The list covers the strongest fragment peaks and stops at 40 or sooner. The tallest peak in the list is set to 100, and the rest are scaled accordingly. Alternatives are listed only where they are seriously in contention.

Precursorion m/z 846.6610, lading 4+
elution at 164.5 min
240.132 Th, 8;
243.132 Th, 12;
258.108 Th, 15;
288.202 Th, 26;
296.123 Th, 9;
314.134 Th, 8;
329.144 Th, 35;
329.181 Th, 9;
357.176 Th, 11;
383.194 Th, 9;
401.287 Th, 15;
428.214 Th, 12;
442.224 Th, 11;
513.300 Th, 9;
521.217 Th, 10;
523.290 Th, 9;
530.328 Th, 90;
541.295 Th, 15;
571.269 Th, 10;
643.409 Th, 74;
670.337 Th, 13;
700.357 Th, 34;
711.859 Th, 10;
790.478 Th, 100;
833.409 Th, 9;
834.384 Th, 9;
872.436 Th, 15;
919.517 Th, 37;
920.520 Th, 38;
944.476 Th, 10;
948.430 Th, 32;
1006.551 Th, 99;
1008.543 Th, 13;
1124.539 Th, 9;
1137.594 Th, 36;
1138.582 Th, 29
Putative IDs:
- VAADALEYDPDTIAEKEEQGTMSEFIELLR - 0.90
Elemental formula: C147H231N35O54S | Calculated monoisotopic mass: 3382.6126 Da | Error: +0.7 ppm | Bonds covered: 14 of 29 | Source protein: Transcription elongation factor SPT6 (SPT6, P23615) | Protein positions: 1032-1061 | Taxon: Saccharomyces cerevisiae | Measured neutral mass: 3382.615 Da
Annotated peaks: internal LE at 243.132, internal EQ at 258.108, y(2) at 288.202, internal PDT-H2O at 296.123, internal PDT at 314.134, internal AADA at 329.144, a(4) at 329.181, b(4) at 357.176, y(3) at 401.287, b(5) at 428.214, y(4)-NH3 at 513.300, b(6)-H2O at 523.290, y(4) at 530.328, b(6) at 541.295, y(5) at 643.409, b(7) at 670.337, y(6) at 790.478, b(8) at 833.409, y(7) at 919.517, y(7) isotope at 920.520, b(9) at 948.430, y(8) at 1006.551, y(9) at 1137.594

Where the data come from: The sample under study is from Saccharomyces cerevisiae. Proteolytic enzyme: trypsin. These spectra were measured on Q Exactive.